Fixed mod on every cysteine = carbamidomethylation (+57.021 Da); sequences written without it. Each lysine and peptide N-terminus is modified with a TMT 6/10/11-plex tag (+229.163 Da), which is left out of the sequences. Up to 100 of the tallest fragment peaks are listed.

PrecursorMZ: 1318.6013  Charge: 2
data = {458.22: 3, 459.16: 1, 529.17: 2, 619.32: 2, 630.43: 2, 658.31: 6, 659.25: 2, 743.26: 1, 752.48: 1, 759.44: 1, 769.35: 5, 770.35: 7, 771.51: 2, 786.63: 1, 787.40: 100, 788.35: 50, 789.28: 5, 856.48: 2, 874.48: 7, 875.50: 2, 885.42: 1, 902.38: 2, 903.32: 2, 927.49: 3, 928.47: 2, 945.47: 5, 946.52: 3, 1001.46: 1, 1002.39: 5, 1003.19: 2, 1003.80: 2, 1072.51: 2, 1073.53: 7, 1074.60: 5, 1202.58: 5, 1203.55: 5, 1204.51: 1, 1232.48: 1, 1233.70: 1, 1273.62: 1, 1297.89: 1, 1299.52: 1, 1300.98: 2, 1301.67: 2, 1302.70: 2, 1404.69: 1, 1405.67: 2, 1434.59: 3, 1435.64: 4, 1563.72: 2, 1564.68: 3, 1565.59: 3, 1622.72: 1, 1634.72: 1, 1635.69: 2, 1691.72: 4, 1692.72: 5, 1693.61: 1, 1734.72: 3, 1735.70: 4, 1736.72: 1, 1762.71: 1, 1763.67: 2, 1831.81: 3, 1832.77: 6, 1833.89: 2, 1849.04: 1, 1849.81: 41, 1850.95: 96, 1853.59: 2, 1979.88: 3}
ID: VEAEESAGAEDSCGLDPAGSQTAR
Certainty: confident
Other candidates: none
Modified residues: only the fixed ones | Formula: C102[13C]4H171N30[15N]O45S | Theoretical neutral mass: 2635.1871 Da | Error: +0.4 ppm | Matched intensity: 48% | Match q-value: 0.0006
Fragment assignments: 619.32: y6, 658.31: b4, 659.25: b4 13C, 787.40: y8 or b5, 856.48: b6-H2O, 874.48: b6, 875.50: b6 13C, 902.38: y9, 927.49: b7-H2O, 928.47: b7-H2O 13C, 945.47: b7, 946.52: b7 13C, 1002.39: b8, 1072.51: y11, 1073.53: b9, 1074.60: b9 13C, 1202.58: b10, 1301.67: y13-H2O, 1302.70: y13-H2O 13C, 1434.59: y14, 1564.68: b13, 1565.59: b13 13C, 1691.72: y17, 1692.72: y17 13C, 1734.72: b15, 1849.81: y19

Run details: The sample is from Homo sapiens. The sample: material: bronchoalveolar lavage fluid supernatant; mixed groups: active TB pretreatment and end of treatment in one TMT set; extract: albumin and IgG depleted, C18 StageTip fractionated peptides; fraction: fraction 1. Proteins were digested with trypsin. Precursors were fragmented using CID; instrument: Orbitrap Fusion Lumos. Low-resolution MS/MS; allow 0.5 m/z on fragment masses.